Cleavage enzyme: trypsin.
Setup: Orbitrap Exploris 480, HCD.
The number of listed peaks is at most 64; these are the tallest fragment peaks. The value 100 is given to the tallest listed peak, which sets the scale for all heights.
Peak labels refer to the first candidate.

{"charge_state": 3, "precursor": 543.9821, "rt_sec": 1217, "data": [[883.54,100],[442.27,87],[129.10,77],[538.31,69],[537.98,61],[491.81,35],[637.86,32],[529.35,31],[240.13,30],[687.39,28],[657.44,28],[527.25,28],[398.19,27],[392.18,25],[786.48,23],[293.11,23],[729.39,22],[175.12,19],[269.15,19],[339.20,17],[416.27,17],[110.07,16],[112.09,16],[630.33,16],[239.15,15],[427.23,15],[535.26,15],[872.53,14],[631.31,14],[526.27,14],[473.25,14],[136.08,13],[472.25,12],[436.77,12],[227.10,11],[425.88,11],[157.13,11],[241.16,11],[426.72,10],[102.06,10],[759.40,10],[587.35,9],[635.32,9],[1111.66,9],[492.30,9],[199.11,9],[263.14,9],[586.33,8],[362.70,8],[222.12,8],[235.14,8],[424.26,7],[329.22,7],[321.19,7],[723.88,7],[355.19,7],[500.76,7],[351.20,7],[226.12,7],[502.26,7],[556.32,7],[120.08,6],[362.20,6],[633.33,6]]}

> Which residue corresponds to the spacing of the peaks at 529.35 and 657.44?
The step is 128.09; lysine (K) has residue mass 128.09 and matches it.

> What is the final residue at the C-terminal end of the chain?
R, that is, arginine.

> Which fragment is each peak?
175.12 y_1 +R
416.27 y_3 +QI
529.35 y_4 +I
657.44 y_5 +K
329.22 y_5 2+
786.48 y_6 +E
883.54 y_7 +P
442.27 y_7 2+
491.81 y_8 2+ +V
637.86 y_10 2+ +YE
687.39 y_11 2+ +V
239.15 b_2-H2O
240.13 b_2-NH3
120.08 b_2-H2O 2+
339.20 b_3-NH3
630.33 b_5-H2O
631.31 b_5-NH3
729.39 b_6-H2O
537.98 parent-H2O 3+
538.31 parent-NH3 3+
199.11 internal-PE-CO
227.10 internal-PE
235.14 internal-VY-CO
263.14 internal-VY
293.11 internal-YE
392.18 internal-VYE
102.06 immonium E
112.09 immonium R-NH3
136.08 immonium Y

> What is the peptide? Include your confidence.
QKVYEVPEKIQIR
Conf.: very strong

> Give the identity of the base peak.
mz=883.54; ion=y_7; description=the last 7 residues (PEKIQIR), charge 1+

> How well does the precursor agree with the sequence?
The calculated m/z is 543.9823, so the error is -0.3 ppm.

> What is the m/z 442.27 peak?
The peak at m/z 442.27 is assigned to y_7 2+, which represents the last 7 residues (PEKIQIR), charge 2+.